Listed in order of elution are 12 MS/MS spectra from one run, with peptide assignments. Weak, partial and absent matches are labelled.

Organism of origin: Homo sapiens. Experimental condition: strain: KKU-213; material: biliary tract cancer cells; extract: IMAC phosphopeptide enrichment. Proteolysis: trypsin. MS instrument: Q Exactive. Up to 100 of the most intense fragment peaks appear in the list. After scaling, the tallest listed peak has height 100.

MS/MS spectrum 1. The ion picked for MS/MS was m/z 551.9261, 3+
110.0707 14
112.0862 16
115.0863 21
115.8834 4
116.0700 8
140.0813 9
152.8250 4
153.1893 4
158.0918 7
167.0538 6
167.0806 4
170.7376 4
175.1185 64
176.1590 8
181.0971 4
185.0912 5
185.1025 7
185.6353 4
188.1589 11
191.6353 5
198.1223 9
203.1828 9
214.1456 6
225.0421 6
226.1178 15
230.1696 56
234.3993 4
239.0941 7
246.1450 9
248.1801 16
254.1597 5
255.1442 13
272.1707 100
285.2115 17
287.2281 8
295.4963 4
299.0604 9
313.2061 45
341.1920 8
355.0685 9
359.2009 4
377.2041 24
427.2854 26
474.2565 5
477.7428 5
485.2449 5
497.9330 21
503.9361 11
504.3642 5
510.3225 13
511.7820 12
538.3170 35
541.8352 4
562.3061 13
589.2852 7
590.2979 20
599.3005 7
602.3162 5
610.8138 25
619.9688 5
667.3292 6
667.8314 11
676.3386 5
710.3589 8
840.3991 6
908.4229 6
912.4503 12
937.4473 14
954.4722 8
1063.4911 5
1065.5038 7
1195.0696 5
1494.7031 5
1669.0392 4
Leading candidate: [TMT6plex]-M[Oxidation]PQPSSGRES[Phospho]PR
Conf.: 50%
Close rivals: [TMT6plex]-M[Oxidation]PQPS[Phospho]SGRESPR, probability 25%; [TMT6plex]-M[Oxidation]PQPSS[Phospho]GRESPR, probability 20%
Measured neutral mass: 1652.756 Da
Peaks accounted for for the first candidate: 112.0862 [imm(R-17)], 158.0918 [y1-17], 175.1185 [y1], 230.1696 [tag ion], 254.1597 [y2-18], 255.1442 [y2-17], 272.1707 [y2], 341.1920 [y3-98], 377.2041 [b1], 474.2565 [b2], 477.7428 [y9-98(2+)], 485.2449 [int(PSSGR)], 538.3170 [b3-64], 590.2979 [y11-98(2+)], 599.3005 [b9-18(2+)], 602.3162 [b3], 954.4722 [y9-98]

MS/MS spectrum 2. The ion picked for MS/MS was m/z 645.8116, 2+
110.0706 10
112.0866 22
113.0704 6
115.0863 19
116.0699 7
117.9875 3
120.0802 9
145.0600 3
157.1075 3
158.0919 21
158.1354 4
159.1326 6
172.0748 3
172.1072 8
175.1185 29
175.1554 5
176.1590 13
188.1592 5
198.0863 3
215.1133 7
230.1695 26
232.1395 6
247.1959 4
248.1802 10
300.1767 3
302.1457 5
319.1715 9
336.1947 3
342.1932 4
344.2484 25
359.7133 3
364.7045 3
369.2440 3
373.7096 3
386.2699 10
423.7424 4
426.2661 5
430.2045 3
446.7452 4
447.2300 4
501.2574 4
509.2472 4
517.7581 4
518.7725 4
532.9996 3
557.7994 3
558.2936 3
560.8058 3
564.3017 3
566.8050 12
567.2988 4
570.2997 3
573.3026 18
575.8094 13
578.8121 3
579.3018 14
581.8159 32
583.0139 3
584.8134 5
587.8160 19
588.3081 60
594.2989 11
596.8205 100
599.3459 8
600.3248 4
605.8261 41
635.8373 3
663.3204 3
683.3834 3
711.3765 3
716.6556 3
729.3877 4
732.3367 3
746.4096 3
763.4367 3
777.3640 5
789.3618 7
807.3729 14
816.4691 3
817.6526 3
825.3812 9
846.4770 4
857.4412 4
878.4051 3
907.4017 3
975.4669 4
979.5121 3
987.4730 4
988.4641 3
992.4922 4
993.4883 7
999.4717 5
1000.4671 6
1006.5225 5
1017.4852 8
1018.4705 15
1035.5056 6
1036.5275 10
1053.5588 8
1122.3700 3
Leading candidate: [TMT6plex]-RGSS[Phospho]FQSGR
Conf.: 90%
Close rivals: [TMT6plex]-RGS[Phospho]SFQSGR, probability 5%
Measured neutral mass: 1289.609 Da
Peaks accounted for for the first candidate: 112.0866 [imm(R-17)], 120.0802 [imm(F)], 157.1075 [y1-18], 158.0919 [y1-17], 175.1185 [y1], 215.1133 [y2-17], 230.1695 [tag ion], 232.1395 [y2], 300.1767 [b4-98(2+)], 302.1457 [y3-17], 319.1715 [y3], 373.7096 [b5-98(2+)], 386.2699 [b1], 426.2661 [b2-17], 430.2045 [y4-17], 447.2300 [y4], 594.2989 [y5], 596.8205 [precursor-98(2+)], 599.3459 [b4-98], 663.3204 [y6-98], 746.4096 [b5-98], 807.3729 [y8-98]

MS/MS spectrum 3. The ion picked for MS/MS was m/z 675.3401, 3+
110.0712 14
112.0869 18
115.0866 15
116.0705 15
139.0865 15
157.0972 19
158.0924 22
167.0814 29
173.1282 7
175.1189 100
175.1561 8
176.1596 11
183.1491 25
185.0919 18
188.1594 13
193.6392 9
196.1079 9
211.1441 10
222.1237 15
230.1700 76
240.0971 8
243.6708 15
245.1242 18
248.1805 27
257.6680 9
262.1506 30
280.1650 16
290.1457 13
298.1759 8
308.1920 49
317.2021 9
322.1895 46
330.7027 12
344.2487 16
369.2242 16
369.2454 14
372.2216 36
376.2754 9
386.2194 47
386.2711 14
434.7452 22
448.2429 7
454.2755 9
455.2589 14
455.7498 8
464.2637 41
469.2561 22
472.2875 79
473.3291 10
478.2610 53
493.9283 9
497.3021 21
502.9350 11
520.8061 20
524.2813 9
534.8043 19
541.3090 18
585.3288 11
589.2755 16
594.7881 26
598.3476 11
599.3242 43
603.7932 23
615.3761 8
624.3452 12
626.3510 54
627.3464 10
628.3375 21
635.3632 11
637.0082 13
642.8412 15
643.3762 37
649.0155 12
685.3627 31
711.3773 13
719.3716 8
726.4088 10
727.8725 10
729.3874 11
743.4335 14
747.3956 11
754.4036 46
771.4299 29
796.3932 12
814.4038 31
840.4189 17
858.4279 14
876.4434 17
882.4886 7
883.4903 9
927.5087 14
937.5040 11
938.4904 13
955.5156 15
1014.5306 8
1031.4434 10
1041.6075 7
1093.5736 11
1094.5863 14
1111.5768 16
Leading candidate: [TMT6plex]-RQEQPSIESTS[Phospho]PISR
Conf.: 95%
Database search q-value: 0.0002
Measured neutral mass: 2022.998 Da
Peaks accounted for: 112.0869 [imm(R-17)], 157.0972 [int(PS-28)], 158.0924 [y1-17], 167.0814 [int(PS-18)], 175.1189 [y1], 183.1491 [int(PI-28)], 185.0919 [int(PS)], 193.6392 [b1(2+)], 211.1441 [int(PI)], 230.1700 [tag ion], 245.1242 [y2-17], 257.6680 [b2(2+)], 262.1506 [y2], 280.1650 [int(PSI-18)], 298.1759 [int(PSI)], 322.1895 [b3(2+)], 386.2194 [b4(2+)], 386.2711 [b1], 434.7452 [b5(2+)], 454.2755 [y4-18], 455.2589 [y4-17], 469.2561 [b6-18(2+)], 472.2875 [y4], 478.2610 [b6(2+)], 497.3021 [b2-17], 534.8043 [b7(2+)], 541.3090 [y5-98], 599.3242 [b8(2+)], 615.3761 [a3], 626.3510 [b3-17], 642.8412 [b9(2+)], 643.3762 [b3], 727.8725 [b11-98(2+)], 729.3874 [y7-98], 743.4335 [a4], 754.4036 [b4-17], 771.4299 [b4], 858.4279 [y8-98], 937.5040 [b6-18], 938.4904 [b6-17], 955.5156 [b6]

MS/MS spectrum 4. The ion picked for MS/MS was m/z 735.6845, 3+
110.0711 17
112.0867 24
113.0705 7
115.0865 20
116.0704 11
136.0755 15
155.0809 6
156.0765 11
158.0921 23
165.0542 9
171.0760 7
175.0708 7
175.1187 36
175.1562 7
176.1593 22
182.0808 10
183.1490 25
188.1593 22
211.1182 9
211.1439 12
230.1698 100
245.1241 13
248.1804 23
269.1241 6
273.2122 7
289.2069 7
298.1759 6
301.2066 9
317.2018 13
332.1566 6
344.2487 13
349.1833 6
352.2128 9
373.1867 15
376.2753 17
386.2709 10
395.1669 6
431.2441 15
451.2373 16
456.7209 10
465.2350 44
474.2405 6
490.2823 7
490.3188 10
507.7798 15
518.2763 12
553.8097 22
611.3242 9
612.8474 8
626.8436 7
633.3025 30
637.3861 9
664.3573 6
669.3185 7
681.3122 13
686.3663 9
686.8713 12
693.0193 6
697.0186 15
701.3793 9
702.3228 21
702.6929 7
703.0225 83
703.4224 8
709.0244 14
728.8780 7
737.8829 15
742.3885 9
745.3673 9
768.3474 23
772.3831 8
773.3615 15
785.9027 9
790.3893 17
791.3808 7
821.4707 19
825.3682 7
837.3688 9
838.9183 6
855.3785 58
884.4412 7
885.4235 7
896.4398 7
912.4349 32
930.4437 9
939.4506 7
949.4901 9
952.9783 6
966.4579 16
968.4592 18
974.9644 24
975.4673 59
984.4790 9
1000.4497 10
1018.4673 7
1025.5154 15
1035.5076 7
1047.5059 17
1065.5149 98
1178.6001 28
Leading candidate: [TMT6plex]-SNSDS[Phospho]ARLPISSGSTSSSR
Conf.: 99%
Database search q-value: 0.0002
Measured neutral mass: 2204.032 Da
Peaks accounted for: 112.0867 [imm(R-17)], 158.0921 [y1-17], 175.0708 [int(SS)], 175.1187 [y1], 183.1490 [int(LP-28)], 211.1439 [int(LP)], 230.1698 [tag ion], 245.1241 [y2-17], 289.2069 [a1], 298.1759 [int(PIS)], 317.2018 [b1], 332.1566 [y3-17], 349.1833 [y3], 431.2441 [b2], 465.2350 [b7-98(2+)], 490.2823 [a3], 518.2763 [b3], 626.8436 [b10-98(2+)], 633.3025 [b4], 681.3122 [y7], 702.3228 [b5-98], 703.0225 [precursor-98(3+)], 737.8829 [y15-98(2+)], 742.3885 [b13-98(2+)], 768.3474 [y8], 773.3615 [b6-98], 785.9027 [b14-98(2+)], 791.3808 [b13(2+)], 837.3688 [y9-18], 838.9183 [y17-98(2+)], 855.3785 [y9], 885.4235 [b15(2+)], 968.4592 [y10], 1047.5059 [y11-18], 1065.5149 [y11], 1178.6001 [y12]

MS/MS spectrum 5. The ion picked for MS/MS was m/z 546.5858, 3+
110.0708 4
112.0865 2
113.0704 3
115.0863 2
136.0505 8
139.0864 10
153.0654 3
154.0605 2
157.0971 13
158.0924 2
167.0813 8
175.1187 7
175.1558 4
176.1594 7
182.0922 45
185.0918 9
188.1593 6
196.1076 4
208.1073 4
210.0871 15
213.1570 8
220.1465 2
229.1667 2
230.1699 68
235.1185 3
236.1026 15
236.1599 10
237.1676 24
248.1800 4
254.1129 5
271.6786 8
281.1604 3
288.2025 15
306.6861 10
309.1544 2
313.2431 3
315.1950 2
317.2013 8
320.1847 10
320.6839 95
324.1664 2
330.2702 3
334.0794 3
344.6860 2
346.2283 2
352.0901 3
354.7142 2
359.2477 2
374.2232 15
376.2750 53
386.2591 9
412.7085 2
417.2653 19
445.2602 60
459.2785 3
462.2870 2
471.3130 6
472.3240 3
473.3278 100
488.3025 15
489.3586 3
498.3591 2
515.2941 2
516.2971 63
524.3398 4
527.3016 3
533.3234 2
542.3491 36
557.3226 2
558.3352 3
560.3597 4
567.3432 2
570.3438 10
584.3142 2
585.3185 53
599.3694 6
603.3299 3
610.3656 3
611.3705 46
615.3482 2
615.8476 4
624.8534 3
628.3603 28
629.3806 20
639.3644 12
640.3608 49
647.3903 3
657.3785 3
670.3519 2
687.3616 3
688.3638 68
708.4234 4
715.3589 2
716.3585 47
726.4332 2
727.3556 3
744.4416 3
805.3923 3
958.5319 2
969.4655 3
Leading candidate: [TMT6plex]-SGAAS[Phospho]MPSS[Phospho]PK[TMT6plex]
Conf.: 90%
Close rivals: [TMT6plex]-SGAAS[Phospho]MPS[Phospho]SPK[TMT6plex], probability 5%
Measured neutral mass: 1636.736 Da
Peaks accounted for for the first candidate: 157.0971 [int(PS-28)], 167.0813 [int(PS-18)], 185.0918 [int(PS)], 230.1699 [tag ion], 237.1676 [y2(2+)], 271.6786 [y3-98(2+)], 315.1950 [y4-98(2+)], 317.2013 [b1], 334.0794 [int(PSS[Phospho]-18)], 346.2283 [a2], 352.0901 [int(PSS[Phospho])], 359.2477 [y1-17], 374.2232 [b2], 376.2750 [y1], 412.7085 [y5(2+)], 417.2653 [a3], 445.2602 [b3], 473.3278 [y2], 488.3025 [a4], 516.2971 [b4], 542.3491 [y3-98], 585.3185 [b5-98], 629.3806 [y4-98], 716.3585 [b6-98], 726.4332 [y5-98], 727.3556 [y4]

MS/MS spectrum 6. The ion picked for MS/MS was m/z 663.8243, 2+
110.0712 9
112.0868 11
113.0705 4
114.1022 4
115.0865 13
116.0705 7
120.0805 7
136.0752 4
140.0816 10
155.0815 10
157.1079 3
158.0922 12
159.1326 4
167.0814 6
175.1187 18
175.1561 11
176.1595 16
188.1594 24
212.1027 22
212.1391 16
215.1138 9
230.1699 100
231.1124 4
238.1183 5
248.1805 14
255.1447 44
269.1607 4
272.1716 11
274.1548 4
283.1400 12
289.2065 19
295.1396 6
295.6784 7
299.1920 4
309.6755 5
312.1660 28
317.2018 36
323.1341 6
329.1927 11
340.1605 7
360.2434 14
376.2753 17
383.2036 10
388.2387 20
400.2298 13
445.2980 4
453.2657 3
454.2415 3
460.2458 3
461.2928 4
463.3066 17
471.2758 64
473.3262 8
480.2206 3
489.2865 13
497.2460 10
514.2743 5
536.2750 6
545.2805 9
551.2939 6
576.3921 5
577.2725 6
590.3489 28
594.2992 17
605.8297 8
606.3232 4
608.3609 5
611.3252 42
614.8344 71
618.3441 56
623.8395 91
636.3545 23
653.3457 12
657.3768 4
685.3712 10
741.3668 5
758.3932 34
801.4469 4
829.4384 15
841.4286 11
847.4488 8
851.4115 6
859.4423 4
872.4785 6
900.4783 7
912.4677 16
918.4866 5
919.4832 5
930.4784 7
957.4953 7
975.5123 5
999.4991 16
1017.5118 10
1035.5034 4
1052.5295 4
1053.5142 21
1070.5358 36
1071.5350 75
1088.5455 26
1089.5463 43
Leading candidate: [TMT6plex]-SAT[Phospho]FPNAGPR
Conf.: 99%
Measured neutral mass: 1325.634 Da
Peaks accounted for: 112.0868 [imm(R-17)], 120.0805 [imm(F)], 157.1079 [y1-18], 158.0922 [y1-17], 175.1187 [y1], 230.1699 [tag ion], 255.1447 [y2-17], 272.1716 [y2], 283.1400 [int(PNA)], 289.2065 [a1], 312.1660 [y3-17], 317.2018 [b1], 329.1927 [y3], 340.1605 [int(PNAG)], 360.2434 [a2], 383.2036 [y4-17], 388.2387 [b2], 400.2298 [y4], 471.2758 [b3-98], 497.2460 [y5-17], 514.2743 [y5], 594.2992 [y6-17], 611.3252 [y6], 614.8344 [precursor-98(2+)], 618.3441 [b4-98], 741.3668 [y7-17], 758.3932 [y7], 829.4384 [b6-98], 841.4286 [y8-98], 900.4783 [b7-98], 912.4677 [y9-98], 957.4953 [b8-98]

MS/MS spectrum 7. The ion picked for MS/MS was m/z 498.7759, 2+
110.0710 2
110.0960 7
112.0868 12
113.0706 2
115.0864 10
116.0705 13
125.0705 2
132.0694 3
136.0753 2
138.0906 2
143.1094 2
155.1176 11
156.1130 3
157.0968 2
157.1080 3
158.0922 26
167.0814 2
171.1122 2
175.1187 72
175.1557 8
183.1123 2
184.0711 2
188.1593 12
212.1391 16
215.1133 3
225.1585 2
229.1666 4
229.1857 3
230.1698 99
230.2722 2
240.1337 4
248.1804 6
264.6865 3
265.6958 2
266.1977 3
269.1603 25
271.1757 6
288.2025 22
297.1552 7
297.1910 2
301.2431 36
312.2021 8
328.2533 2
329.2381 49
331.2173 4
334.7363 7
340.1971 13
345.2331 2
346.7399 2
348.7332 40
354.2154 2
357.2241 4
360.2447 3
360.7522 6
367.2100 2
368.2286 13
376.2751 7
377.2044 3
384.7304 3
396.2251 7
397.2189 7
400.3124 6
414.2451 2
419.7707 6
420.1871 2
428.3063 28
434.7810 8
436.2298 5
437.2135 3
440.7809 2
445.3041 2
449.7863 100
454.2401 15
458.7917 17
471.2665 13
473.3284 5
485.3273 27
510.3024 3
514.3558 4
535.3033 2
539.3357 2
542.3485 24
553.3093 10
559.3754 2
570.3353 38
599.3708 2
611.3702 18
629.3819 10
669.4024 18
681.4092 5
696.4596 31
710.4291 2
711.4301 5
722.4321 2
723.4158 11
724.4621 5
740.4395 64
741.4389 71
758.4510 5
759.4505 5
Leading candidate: [TMT6plex]-VVGGS[Phospho]LR
Conf.: 99%
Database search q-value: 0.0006
Measured neutral mass: 995.537 Da
Peaks accounted for: 112.0868 [imm(R-17)], 157.1080 [y1-18], 158.0922 [y1-17], 175.1187 [y1], 230.1698 [tag ion], 271.1757 [y2-17], 288.2025 [y2], 301.2431 [a1], 329.2381 [b1], 357.2241 [y3-98], 400.3124 [a2], 414.2451 [y4-98], 428.3063 [b2], 449.7863 [precursor-98(2+)], 471.2665 [y5-98], 485.3273 [b3], 514.3558 [a4], 542.3485 [b4], 570.3353 [y6-98], 611.3702 [b5-98]

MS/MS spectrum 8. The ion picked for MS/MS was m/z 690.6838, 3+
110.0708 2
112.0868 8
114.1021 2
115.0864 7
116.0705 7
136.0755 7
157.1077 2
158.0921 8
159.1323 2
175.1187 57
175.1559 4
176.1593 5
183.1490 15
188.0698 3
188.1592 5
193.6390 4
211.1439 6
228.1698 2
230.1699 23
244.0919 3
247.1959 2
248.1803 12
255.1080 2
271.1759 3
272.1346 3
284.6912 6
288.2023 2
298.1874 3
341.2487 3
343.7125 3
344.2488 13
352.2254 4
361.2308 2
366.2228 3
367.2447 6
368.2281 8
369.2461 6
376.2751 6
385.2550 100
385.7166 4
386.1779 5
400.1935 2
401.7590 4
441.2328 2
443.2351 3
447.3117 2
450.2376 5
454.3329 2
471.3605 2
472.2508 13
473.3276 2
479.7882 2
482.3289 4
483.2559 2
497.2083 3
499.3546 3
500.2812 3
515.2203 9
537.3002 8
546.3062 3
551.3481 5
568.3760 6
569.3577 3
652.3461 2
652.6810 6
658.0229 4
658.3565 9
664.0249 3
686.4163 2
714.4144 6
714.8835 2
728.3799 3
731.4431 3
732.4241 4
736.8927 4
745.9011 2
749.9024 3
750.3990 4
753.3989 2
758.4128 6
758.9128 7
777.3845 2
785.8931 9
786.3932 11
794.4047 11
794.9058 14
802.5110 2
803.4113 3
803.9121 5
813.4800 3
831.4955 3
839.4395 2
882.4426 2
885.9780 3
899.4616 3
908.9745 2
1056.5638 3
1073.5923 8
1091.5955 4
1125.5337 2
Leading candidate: [TMT6plex]-RIS[Phospho]YVQDENRDPIR
Conf.: 99%
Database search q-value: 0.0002
Measured neutral mass: 2069.030 Da
Peaks accounted for: 112.0868 [imm(R-17)], 136.0755 [imm(Y)], 157.1077 [y1-18], 158.0921 [y1-17], 175.1187 [y1], 183.1490 [int(PI-28)], 193.6390 [b1(2+)], 211.1439 [int(PI)], 230.1699 [tag ion], 244.0919 [int(QD)], 271.1759 [y2-17], 272.1346 [int(RD)], 284.6912 [b3-98(2+)], 288.2023 [y2], 366.2228 [b4-98(2+)], 367.2447 [y3-18], 368.2281 [y3-17], 385.2550 [y3], 385.7166 [y6(2+)], 386.1779 [int(NRD)], 400.1935 [int(ENR)], 441.2328 [y7-18(2+)], 450.2376 [y7(2+)], 471.3605 [a2], 479.7882 [b6-98(2+)], 482.3289 [b2-17], 483.2559 [y4-17], 499.3546 [b2], 500.2812 [y4], 515.2203 [int(DENR)], 537.3002 [b7-98(2+)], 568.3760 [b3-98], 658.0229 [precursor-98(3+)], 731.4431 [b4-98], 736.8927 [b10-98(2+)], 753.3989 [y6-17], 794.4047 [b11-98(2+)], 794.9058 [b11-98(2+) M+1], 882.4426 [y7-17], 899.4616 [y7], 1073.5923 [b7-98], 1125.5337 [y9-17]

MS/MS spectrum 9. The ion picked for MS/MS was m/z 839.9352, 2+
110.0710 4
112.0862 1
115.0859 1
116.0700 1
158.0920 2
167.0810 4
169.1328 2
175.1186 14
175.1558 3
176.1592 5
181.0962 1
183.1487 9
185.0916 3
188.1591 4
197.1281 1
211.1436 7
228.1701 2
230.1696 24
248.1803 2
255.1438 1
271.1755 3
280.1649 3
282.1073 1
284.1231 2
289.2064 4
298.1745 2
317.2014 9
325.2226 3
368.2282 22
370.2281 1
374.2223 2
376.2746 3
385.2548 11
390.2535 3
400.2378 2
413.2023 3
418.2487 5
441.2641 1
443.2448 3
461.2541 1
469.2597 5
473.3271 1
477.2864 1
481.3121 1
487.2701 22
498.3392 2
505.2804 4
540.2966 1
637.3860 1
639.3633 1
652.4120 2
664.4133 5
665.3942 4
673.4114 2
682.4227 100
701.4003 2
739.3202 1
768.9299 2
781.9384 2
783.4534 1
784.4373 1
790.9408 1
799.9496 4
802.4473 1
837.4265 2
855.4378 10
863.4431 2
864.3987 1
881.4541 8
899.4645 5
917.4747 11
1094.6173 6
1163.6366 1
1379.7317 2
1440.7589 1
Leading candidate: [TMT6plex]-STSPVT[Phospho]DPSIPIR
Conf.: 50%
Close rivals: [TMT6plex]-STS[Phospho]PVTDPSIPIR, probability 45%
Measured neutral mass: 1677.856 Da
Peaks accounted for for the first candidate: 112.0862 [imm(R-17)], 158.0920 [y1-17], 167.0810 [int(SP-18)], 169.1328 [int(PV-28)], 175.1186 [y1], 183.1487 [int(IP-28)], 185.0916 [int(SP)], 197.1281 [int(PV)], 211.1436 [int(IP)], 230.1696 [tag ion], 271.1755 [y2-17], 280.1649 [int(PSI-18)], 289.2064 [a1], 298.1745 [int(PSI)], 317.2014 [b1], 368.2282 [y3-17], 385.2548 [y3], 390.2535 [a2], 400.2378 [b2-18], 413.2023 [int(DPSI)], 418.2487 [b2], 477.2864 [a3], 481.3121 [y4-17], 487.2701 [b3-18], 498.3392 [y4], 505.2804 [b3], 664.4133 [y6-18], 665.3942 [y6-17], 682.4227 [y6], 701.4003 [b5], 784.4373 [b6-98], 790.9408 [precursor-98(2+)], 864.3987 [b6-18], 899.4645 [b7-98], 1163.6366 [y11-98]

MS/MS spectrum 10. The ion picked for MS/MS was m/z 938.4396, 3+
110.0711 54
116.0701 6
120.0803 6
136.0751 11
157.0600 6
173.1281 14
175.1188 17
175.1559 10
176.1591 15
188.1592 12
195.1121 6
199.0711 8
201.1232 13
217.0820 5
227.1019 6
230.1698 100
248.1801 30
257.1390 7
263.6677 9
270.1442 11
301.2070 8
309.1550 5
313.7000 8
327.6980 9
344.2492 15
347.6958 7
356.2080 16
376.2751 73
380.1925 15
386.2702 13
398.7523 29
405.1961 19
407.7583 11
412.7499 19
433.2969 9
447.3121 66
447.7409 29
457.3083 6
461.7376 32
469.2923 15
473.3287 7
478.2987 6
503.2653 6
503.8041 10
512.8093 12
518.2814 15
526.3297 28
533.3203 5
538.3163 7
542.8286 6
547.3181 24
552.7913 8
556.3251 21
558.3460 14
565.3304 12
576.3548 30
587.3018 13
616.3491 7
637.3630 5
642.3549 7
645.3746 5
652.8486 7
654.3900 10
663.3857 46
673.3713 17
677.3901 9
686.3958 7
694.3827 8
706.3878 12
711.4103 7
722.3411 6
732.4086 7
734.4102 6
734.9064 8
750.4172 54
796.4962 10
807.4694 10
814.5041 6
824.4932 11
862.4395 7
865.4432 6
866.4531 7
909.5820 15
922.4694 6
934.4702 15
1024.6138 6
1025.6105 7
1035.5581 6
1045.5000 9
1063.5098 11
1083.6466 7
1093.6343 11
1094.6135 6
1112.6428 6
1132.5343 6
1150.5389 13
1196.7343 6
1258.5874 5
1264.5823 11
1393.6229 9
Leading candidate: [TMT6plex]-RAS[Phospho]QGLLSSIENSES[Phospho]DSSEAK[TMT6plex]
Conf.: 90%
Close rivals: [TMT6plex]-RAS[Phospho]QGLLSSIENS[Phospho]ESDSSEAK[TMT6plex], probability 5%
Measured neutral mass: 2812.297 Da
Peaks accounted for for the first candidate: 173.1281 [int(LS-28)], 199.0711 [int(SE-18)], 201.1232 [int(LS)], 217.0820 [int(SE)], 230.1698 [tag ion], 263.6677 [b3-98(2+)], 327.6980 [b4-98(2+)], 356.2080 [b5-98(2+)], 376.2751 [y1], 386.2702 [b1], 405.1961 [b5(2+)], 412.7499 [b6-98(2+)], 447.3121 [y2], 457.3083 [b2], 461.7376 [b6(2+)], 469.2923 [b7-98(2+)], 512.8093 [b8-98(2+)], 518.2814 [b7(2+)], 526.3297 [b3-98], 552.7913 [b8-18(2+)], 556.3251 [b9-98(2+)], 558.3460 [y3-18], 576.3548 [y3], 645.3746 [y4-18], 652.8486 [b10-18(2+)], 654.3900 [b4-98], 663.3857 [y4], 677.3901 [b11-98(2+)], 711.4103 [b5-98], 732.4086 [y5-18], 734.4102 [b12-98(2+)], 734.9064 [b12-98(2+) M+1], 750.4172 [y5], 824.4932 [b6-98], 865.4432 [y6], 866.4531 [y6 M+1], 922.4694 [b6], 934.4702 [y7-98], 1024.6138 [b8-98], 1025.6105 [b8-98 M+1], 1035.5581 [b7], 1063.5098 [y8-98], 1150.5389 [y9-98], 1264.5823 [y10-98], 1393.6229 [y11-98]

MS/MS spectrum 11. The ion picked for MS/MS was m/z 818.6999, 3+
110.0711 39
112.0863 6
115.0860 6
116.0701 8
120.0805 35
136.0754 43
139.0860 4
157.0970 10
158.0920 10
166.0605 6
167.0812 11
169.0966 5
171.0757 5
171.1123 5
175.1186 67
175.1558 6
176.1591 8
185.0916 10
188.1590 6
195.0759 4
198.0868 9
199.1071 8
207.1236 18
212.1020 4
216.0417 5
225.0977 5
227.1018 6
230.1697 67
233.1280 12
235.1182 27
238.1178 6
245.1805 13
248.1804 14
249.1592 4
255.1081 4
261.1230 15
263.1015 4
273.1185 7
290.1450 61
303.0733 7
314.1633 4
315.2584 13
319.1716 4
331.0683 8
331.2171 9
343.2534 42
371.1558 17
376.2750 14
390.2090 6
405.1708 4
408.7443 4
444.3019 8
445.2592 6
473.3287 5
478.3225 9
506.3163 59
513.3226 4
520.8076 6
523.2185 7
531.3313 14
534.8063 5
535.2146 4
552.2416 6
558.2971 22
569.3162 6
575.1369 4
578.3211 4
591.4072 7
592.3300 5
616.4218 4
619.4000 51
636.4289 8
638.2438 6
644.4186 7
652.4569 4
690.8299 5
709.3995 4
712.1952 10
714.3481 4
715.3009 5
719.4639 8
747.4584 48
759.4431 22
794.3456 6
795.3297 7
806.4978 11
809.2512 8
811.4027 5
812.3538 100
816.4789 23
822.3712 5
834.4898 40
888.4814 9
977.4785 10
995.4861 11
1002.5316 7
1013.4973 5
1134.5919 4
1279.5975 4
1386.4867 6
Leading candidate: [TMT6plex]-LYLQSPHSY[Phospho]EDPYFDDR
Conf.: 90%
Close rivals: [TMT6plex]-LYLQSPHS[Phospho]YEDPYFDDR, probability 10%
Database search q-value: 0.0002
Measured neutral mass: 2453.078 Da
Peaks accounted for for the first candidate: 110.0711 [imm(H)], 112.0863 [imm(R-17)], 120.0805 [imm(F)], 136.0754 [imm(Y)], 157.0970 [int(SP-28)], 158.0920 [y1-17], 167.0812 [int(SP-18)], 175.1186 [y1], 185.0916 [int(SP)], 207.1236 [int(PH-28)], 216.0417 [imm(Y(ph))], 225.0977 [int(HS)], 230.1697 [tag ion], 233.1280 [int(PY-28)], 235.1182 [int(PH)], 261.1230 [int(PY)], 263.1015 [int(FD)], 273.1185 [y2-17], 290.1450 [y2], 303.0733 [int(SY[Phospho]-28)], 315.2584 [a1], 331.0683 [int(SY[Phospho])], 343.2534 [b1], 405.1708 [y3], 478.3225 [a2], 506.3163 [b2], 523.2185 [int(DPYF)], 534.8063 [b7(2+)], 535.2146 [y4-17], 552.2416 [y4], 569.3162 [b8-18(2+)], 575.1369 [int(SY[Phospho]ED)], 578.3211 [b8(2+)], 591.4072 [a3], 619.4000 [b3], 638.2438 [int(PYFDD)], 690.8299 [b9-18(2+)], 715.3009 [y5], 719.4639 [a4], 747.4584 [b4], 794.3456 [y6-18], 795.3297 [y6-17], 806.4978 [a5], 809.2512 [int(PHSY[Phospho]ED)], 812.3538 [y6], 816.4789 [b5-18], 834.4898 [b5], 1386.4867 [y10]

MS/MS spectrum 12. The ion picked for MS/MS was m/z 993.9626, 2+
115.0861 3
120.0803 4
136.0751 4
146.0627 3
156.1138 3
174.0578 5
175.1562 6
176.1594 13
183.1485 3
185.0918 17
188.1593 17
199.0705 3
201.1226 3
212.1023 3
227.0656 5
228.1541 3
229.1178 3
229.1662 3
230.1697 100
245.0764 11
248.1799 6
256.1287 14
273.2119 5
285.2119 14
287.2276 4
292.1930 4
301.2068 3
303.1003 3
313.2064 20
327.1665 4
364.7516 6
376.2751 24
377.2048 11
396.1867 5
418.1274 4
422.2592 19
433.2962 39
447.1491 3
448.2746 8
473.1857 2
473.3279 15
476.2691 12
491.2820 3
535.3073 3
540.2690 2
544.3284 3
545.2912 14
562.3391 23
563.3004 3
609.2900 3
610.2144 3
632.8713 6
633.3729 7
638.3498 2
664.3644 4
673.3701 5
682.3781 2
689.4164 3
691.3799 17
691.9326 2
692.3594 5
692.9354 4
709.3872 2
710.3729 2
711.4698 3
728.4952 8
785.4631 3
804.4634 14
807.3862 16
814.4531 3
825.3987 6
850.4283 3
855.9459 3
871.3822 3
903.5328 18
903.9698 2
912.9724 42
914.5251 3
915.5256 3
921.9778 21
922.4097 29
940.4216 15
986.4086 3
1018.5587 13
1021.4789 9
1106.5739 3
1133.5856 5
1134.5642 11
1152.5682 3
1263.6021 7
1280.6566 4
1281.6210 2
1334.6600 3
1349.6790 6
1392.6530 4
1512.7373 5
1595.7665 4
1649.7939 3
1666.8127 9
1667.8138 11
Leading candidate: [TMT6plex]-M[Oxidation]YS[Phospho]FDDVLEEGK[TMT6plex]
Conf.: 99%
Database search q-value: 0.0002
Measured neutral mass: 1985.911 Da
Peaks accounted for: 120.0803 [imm(F)], 136.0751 [imm(Y)], 230.1697 [tag ion], 376.2751 [y1], 377.2048 [b1], 433.2962 [y2], 476.2691 [b2-64], 540.2690 [b2], 544.3284 [y3-18], 562.3391 [y3], 609.2900 [b3-98], 673.3701 [y4-18], 691.3799 [y4], 804.4634 [y5], 871.3822 [b5-98], 903.5328 [y6], 986.4086 [b6-98], 1018.5587 [y7], 1133.5856 [y8], 1280.6566 [y9], 1349.6790 [y10-98], 1512.7373 [y11-98]